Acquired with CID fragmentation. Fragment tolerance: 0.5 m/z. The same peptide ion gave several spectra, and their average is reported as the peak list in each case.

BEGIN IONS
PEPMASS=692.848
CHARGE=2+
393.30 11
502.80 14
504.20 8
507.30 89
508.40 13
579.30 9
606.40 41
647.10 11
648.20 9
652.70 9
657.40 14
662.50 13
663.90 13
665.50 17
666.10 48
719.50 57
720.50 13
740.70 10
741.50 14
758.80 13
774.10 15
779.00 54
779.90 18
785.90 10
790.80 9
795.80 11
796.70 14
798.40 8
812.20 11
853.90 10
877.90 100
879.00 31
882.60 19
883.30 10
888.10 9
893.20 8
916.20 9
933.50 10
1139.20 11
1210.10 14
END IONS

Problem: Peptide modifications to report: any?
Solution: Yes, it is modified: cyclisation to pyroglutamate on Q1.

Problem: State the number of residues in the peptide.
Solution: Number of residues: 11.

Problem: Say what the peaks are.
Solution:
- 393.30: y3
- 507.30: y4
- 508.40: y4 13C
- 606.40: y5
- 666.10: b5
- 719.50: y6
- 720.50: y6 13C
- 882.60: y7

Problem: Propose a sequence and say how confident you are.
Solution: Q(-17.03)DYLYLVNFAR
Probability correct: 99%

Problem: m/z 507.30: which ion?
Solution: The peak at m/z 507.30 comes from y4, that is, the last 4 residues (NFAR), charge 1+.

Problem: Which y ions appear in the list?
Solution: y3, y4, y5, y6 and y7.

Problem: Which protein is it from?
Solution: Putative hydroxymethylpyrimidine/phosphomethylpyrimidine kinase 2 (SPBP8B7.18c, O94266), residues 365 to 375.

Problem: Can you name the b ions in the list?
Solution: b5.